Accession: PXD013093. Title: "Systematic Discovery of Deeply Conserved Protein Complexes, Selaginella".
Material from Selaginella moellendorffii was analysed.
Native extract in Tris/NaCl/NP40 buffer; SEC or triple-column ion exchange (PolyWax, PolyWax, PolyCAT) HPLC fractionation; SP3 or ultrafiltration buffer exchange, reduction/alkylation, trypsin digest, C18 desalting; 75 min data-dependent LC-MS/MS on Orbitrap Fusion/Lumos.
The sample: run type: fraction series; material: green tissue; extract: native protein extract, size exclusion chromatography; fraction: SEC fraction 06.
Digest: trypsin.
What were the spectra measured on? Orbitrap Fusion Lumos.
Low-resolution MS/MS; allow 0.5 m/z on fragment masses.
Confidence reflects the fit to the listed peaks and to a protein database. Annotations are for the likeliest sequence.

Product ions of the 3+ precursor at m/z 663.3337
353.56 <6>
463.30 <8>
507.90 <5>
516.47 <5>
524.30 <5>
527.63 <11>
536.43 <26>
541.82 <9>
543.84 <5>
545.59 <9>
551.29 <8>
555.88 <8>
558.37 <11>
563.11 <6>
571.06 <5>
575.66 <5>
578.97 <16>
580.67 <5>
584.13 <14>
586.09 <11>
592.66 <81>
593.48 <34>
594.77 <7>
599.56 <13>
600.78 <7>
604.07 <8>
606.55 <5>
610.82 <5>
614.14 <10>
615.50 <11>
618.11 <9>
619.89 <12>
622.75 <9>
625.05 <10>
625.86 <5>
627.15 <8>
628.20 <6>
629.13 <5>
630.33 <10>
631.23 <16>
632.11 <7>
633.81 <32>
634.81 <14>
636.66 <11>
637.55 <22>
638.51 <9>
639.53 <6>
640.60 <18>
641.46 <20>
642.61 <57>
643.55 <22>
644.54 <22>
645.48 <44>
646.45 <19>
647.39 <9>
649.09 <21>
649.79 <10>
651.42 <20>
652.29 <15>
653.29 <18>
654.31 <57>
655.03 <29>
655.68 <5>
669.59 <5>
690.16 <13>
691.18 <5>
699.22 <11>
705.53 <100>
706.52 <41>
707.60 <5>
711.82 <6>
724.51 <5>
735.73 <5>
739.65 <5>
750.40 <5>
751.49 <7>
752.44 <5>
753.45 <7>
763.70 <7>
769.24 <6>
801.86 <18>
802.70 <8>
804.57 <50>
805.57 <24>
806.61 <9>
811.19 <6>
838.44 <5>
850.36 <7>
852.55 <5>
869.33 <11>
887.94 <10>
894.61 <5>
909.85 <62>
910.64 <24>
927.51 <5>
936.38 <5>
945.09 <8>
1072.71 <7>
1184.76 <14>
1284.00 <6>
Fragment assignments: 463.30 = y4, 516.47 = b5, 527.63 = b10-H2O++, 536.43 = b10++, 584.13 = b11-H2O++, 592.66 = y5 or b11++, 642.61 = b12++, 644.54 = b6, 690.16 = b13-H2O++, 699.22 = b13++, 705.53 = y6, 706.52 = y6 iso1, 724.51 = b7-NH3, 763.70 = b14++, 801.86 = y14++, 804.57 = y7, 805.57 = y7 iso1, 869.33 = b16-H2O++, 909.85 = y16++, 945.09 = y17++, 1184.76 = b11, 1284.00 = b12
Candidate: VASEEKPTNDLVIEDNSK
Estimated confidence: very strong
Molecular formula: C83H138N22O34; Bonds covered: 10 of 17; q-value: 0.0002; Measured neutral mass: 1986.979 Da; Residues the ladder does not order: S3-E4, P7-D10, D15-K18